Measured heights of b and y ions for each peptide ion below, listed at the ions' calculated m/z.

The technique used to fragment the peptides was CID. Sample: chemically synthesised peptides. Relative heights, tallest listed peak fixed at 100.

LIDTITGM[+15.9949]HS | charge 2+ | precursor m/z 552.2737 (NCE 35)
227.175 25 b2
243.109 10 y2
274.610 4 y5^2
342.202 17 b3
390.144 6 y3
439.190 7 y8^2
443.250 47 b4
447.166 36 y4
495.732 5 y9^2
499.752 12 b9^2
556.334 1 b5
657.382 14 b6
661.297 19 y6
714.403 4 b7
762.345 20 y7
861.439 2 b8
877.372 100 y8
990.456 2 y9

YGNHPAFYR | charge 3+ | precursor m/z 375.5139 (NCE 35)
169.595 2 y2^2
175.119 9 y1
221.092 5 b2
236.601 2 b4^2
243.129 1 y3^2
320.646 3 b6^2
327.174 58 y5^2
338.182 4 y2
395.703 8 y6^2
452.725 25 y7^2
472.194 31 b4
481.236 100 y8^2
485.251 11 y3
556.288 3 y4
653.341 12 y5

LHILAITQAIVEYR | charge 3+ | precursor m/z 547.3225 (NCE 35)
175.119 2 y1
251.150 2 b2
283.650 3 y4^2
331.223 2 b6^2
338.182 16 y2
340.192 9 y5^2
364.234 1 b3
375.711 6 y6^2
381.747 8 b7^2
439.740 7 y7^2
445.777 15 b8^2
467.225 46 y3
477.318 3 b4
481.295 65 b9^2
490.264 13 y8^2
537.837 21 b10^2
566.293 100 y4
582.325 2 y10^2
587.371 29 b11^2
651.893 19 b12^2
661.440 21 b6
679.377 46 y5
695.409 7 y12^2
733.424 8 b13^2
750.414 23 y6
762.487 6 b7
763.938 3 y13^2
878.473 4 y7
890.546 5 b8
961.583 26 b9
1074.667 2 b10

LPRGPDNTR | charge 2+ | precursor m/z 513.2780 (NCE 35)
175.119 9 y1
211.144 1 b2
212.637 2 b4^2
276.167 3 y2
367.245 10 b3
390.210 96 y3
408.210 34 y7^2
424.267 3 b4
426.222 8 b8^2
456.736 15 y8^2
505.237 79 y4
602.289 7 y5
636.346 100 b6
659.311 43 y6
750.389 5 b7
851.437 8 b8

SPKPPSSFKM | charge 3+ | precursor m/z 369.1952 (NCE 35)
150.058 12 y1
157.097 25 b3^2
185.092 25 b2
254.150 38 b5^2
256.630 25 y4^2
297.666 75 b6^2
313.187 25 b3
341.182 63 b7^2
410.240 25 b4
425.222 25 y3
461.247 75 y8^2
478.764 38 b9^2
509.773 75 y9^2
512.254 100 y4
599.286 25 y5

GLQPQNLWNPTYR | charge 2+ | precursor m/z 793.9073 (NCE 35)
299.171 3 b3
338.182 1 y2
536.283 42 y4
638.326 3 b6
644.825 100 y10^2
650.326 26 y5
708.855 15 y11^2
751.410 11 b7
765.397 2 y12^2
836.405 29 y6
937.489 13 b8
949.489 7 y7
1051.532 20 b9
1063.532 7 y8
1249.632 1 b11
1288.643 54 y10
1412.696 4 b12

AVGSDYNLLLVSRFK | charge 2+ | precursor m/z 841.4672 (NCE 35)
294.181 4 y2
315.166 2 b4
430.193 6 b5
431.779 4 y7^2
450.282 11 y3
488.321 2 y8^2
537.314 75 y4
545.343 5 y9^2
593.257 4 b6
626.874 21 y10^2
636.383 71 y5
684.388 12 y11^2
694.880 5 b13^2
707.299 6 b7
727.904 22 y12^2
749.467 88 y6
756.414 100 y13^2
768.414 11 b14^2
805.949 23 y14^2
820.384 36 b8
862.551 56 y7
933.468 15 b9
975.635 31 y8
1046.552 17 b10
1089.678 30 y9
1145.620 14 b11
1232.652 3 b12
1252.741 36 y10
1367.768 8 y11
1388.753 12 b13
1454.800 3 y12
1511.822 14 y13
1535.822 8 b14

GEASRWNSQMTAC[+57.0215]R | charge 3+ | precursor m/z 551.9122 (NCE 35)
175.119 5 y1
187.071 16 b2
251.124 1 b5^2
254.121 3 y4^2
258.108 6 b3
319.641 24 y5^2
335.150 9 y2
344.164 2 b6^2
345.140 2 b4
383.670 7 y6^2
401.186 6 b7^2
406.187 32 y3
427.186 16 y7^2
444.702 19 b8^2
484.208 17 y8^2
501.242 13 b5
507.234 88 y4
508.731 47 b9^2
574.251 29 b10^2
577.247 10 y9^2
624.775 14 b11^2
638.275 79 y5
655.298 7 y10^2
660.294 5 b12^2
687.321 10 b6
698.814 27 y11^2
734.333 100 y12^2
740.309 5 b13^2
766.333 19 y6
798.854 2 y13^2
801.364 15 b7
853.365 7 y7
888.396 8 b8
1016.454 6 b9

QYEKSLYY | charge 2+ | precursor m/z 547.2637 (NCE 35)
182.081 69 y1
275.137 7 b4^2
292.129 7 b2
345.145 100 y2
401.703 3 y6^2
421.172 6 b3
456.727 65 b7^2
458.229 4 y3
483.234 3 y7^2
636.299 1 b5
673.356 22 y5
749.383 15 b6
802.398 26 y6
912.446 34 b7
965.461 3 y7